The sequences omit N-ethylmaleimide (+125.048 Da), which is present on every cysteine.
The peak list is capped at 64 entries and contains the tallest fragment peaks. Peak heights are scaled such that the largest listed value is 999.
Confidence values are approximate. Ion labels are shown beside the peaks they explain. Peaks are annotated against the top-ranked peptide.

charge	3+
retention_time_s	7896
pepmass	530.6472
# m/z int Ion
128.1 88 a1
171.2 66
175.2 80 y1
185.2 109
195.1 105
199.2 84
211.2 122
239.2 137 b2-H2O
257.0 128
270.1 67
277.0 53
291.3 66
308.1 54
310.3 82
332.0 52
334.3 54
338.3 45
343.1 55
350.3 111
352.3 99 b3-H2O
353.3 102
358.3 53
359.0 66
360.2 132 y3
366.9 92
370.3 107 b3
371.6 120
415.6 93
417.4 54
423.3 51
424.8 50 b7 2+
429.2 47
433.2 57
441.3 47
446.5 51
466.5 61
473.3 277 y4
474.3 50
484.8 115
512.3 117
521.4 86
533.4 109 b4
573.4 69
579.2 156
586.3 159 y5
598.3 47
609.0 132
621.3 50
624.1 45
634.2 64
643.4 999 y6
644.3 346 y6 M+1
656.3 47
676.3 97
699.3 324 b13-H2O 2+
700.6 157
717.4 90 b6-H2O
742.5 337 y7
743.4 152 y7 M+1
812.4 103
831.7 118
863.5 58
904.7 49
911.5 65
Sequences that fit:
1) [Acetyl]-LTIYTTLVGLLNAR: fair, 75%

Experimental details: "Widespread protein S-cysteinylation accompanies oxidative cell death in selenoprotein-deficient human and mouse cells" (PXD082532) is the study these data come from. Organisms in this study: Homo sapiens and Mus musculus. Protease: trypsin. The mass spectrometer used was Orbitrap Fusion Lumos, with HCD as the fragmentation method. Fragment masses are of low resolution, good to about 0.5 m/z.